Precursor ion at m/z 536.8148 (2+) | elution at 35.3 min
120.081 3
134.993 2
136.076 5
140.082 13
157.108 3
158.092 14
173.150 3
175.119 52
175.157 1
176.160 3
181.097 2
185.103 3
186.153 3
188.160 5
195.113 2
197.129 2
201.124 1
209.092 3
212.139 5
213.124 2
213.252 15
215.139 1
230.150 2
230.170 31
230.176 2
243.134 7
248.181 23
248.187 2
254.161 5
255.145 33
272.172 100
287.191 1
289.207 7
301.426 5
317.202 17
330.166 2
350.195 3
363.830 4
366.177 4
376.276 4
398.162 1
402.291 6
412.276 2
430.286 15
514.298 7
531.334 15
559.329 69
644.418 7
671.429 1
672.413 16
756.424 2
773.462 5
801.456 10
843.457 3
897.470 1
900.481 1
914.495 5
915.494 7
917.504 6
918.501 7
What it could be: {"[TMT6plex]-SLEIEPR": 0.60, "[TMT6plex]-SLELEPR": 0.40}
I/L variants: identical fragment masses.
Observed mass: 1071.615 Da
Fragment matches (top candidate): y1-18 157.108 | y1-17 158.092 | y1 175.119 | internal-LE-28 215.139 | whole tag 230.170 | internal-LE 243.134 | y2-18 254.161 | y2-17 255.145 | y2 272.172 | a1 289.207 | b1 317.202 | a2 402.291 | b2-18 412.276 | b2 430.286 | y4 514.298 | a3 531.334 | b3 559.329 | a4 644.418 | b4 672.413 | y6 756.424 | a5 773.462 | b5 801.456

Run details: The specimen is from Mus musculus. Enzyme used for proteolysis: trypsin. Data were collected with HCD fragmentation on Q Exactive HF.